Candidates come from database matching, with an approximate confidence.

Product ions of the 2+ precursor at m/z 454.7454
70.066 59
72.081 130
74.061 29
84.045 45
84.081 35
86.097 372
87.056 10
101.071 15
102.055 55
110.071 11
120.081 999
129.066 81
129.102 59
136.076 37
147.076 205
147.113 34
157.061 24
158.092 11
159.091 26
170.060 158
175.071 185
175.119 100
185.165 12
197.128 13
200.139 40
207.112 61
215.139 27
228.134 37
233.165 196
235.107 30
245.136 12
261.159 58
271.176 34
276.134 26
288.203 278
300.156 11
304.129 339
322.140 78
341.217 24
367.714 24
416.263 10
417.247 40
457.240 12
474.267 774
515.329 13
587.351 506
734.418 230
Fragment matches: y1 +R 175.119 | y2 +I 288.203 | y3 +E 417.247 | y4 +G 474.267 | y5 +L 587.351 | y6 +F 734.418 | y6++ 367.714 | b2 +SS 175.071 | b3 +F 322.140 | y1-NH3 158.092 | y2-NH3 271.176 | y4-NH3 457.240 | b2-H2O 157.061 | b3-H2O 304.129 | a2 147.076 | internal-SF-CO 207.112 | internal-FL-CO 233.165 | internal-SF 235.107 | internal-FL 261.159 | internal-LGE 300.156 | imm. E-H2O 84.045 | imm. L/I 86.097 | imm. E 102.055 | imm. F 120.081
ID: SSFLGEIR [99%]
Elemental formula: C40H65N11O13
Calculated mass: 907.4763 Da
Error: -0.1 ppm
Bonds covered: 6 of 7

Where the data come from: Conditions of this sample: material: salivary glands (mature females); extract: soluble protein, trypsin digest. The peptides result from digestion with trypsin. The instrument used was Q Exactive Plus.